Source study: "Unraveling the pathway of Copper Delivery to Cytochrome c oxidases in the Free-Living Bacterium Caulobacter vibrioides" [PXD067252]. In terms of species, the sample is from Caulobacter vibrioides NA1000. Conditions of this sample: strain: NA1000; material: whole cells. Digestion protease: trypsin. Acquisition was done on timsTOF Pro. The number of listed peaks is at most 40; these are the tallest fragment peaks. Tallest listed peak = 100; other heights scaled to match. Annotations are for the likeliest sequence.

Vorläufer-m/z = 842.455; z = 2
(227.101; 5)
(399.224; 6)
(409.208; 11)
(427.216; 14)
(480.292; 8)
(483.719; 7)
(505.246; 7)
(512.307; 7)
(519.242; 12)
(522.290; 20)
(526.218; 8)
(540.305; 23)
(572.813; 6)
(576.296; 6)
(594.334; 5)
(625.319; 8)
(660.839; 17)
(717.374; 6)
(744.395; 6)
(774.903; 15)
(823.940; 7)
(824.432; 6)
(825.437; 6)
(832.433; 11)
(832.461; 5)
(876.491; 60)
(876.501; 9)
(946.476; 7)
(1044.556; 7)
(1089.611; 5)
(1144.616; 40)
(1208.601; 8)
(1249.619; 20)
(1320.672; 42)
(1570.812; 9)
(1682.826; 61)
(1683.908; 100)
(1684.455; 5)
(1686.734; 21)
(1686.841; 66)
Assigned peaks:
m/z 399.224: a4
m/z 409.208: b4-H2O
m/z 427.216: b4
m/z 512.307: a5
m/z 522.290: b5-H2O
m/z 540.305: b5
m/z 572.813: y12²⁺
m/z 832.461: y8
m/z 1144.616: y12
m/z 1570.812: y16
m/z 1683.908: prec
Peptide: IPESLPGSAGYIAGVPR 90%
Chemical formula: C76H122N20O23
Bond coverage: 4 of 16
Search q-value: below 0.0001
Organism: Caulobacter vibrioides
Probably mixed in: LTAYHEGGHAIVALNVPLADPVHK, charge 3, m/z 841.46; its peaks: y4 480.292, y8 876.491, y10 1089.611, b13 1320.672